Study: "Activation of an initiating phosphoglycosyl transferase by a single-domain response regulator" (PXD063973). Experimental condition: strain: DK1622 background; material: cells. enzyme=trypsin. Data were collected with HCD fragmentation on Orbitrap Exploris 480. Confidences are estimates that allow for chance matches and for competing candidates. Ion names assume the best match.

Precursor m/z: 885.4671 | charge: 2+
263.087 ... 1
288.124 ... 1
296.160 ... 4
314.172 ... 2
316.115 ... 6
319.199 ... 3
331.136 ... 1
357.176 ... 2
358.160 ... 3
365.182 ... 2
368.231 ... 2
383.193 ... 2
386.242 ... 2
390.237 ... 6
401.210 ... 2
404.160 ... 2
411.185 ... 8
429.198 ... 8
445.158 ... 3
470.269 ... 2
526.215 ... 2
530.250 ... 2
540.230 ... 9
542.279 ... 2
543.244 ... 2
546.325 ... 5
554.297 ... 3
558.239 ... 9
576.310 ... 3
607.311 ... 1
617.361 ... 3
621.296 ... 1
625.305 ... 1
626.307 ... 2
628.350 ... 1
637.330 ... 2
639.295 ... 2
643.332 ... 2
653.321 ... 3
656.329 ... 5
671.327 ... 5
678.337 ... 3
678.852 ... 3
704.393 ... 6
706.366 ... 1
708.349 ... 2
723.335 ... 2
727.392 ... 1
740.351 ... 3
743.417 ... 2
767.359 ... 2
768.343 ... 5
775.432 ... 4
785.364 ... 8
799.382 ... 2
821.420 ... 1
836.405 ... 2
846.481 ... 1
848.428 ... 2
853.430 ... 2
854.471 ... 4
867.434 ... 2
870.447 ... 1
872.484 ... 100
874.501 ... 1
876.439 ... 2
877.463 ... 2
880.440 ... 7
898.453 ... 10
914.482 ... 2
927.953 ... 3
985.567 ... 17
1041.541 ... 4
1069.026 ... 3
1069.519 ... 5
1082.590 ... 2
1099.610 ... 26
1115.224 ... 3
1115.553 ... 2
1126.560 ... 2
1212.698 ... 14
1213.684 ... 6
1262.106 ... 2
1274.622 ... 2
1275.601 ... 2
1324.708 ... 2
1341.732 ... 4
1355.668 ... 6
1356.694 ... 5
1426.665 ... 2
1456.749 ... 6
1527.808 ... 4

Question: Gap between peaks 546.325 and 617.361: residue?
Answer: Delta = 71.036; match: alanine (A) (residue mass 71.037).

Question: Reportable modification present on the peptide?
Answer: Negative.

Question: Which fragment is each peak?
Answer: 319.199 y3 +TAK | 390.237 y4 +A | 546.325 y6 +GV | 617.361 y7 +A | 704.393 y8 +S | 775.432 y9 +A | 872.484 y10 +P | 985.567 y11 +L | 1099.610 y12 +N | 1212.698 y13 +L | 1341.732 y14 +E | 1456.749 y15 +D | 1527.808 y16 +A | 314.172 b3 +EIA | 429.198 b4 +D | 558.239 b5 +E | 671.327 b6 +L | 785.364 b7 +N | 898.453 b8 +L | 854.471 y10-H2O | 1082.590 y12-NH3 | 1324.708 y14-NH3 | 296.160 b3-H2O | 411.185 b4-H2O | 540.230 b5-H2O | 653.321 b6-H2O | 767.359 b7-H2O | 768.343 b7-NH3 | 880.440 b8-H2O | 530.250 a5 | 643.332 a6 | 316.115 int(ADE) | 357.176 int(ELN) | 358.160 int(DEL)

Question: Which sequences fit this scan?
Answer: EIADELNLPASAGVATAK
Certainty: 99%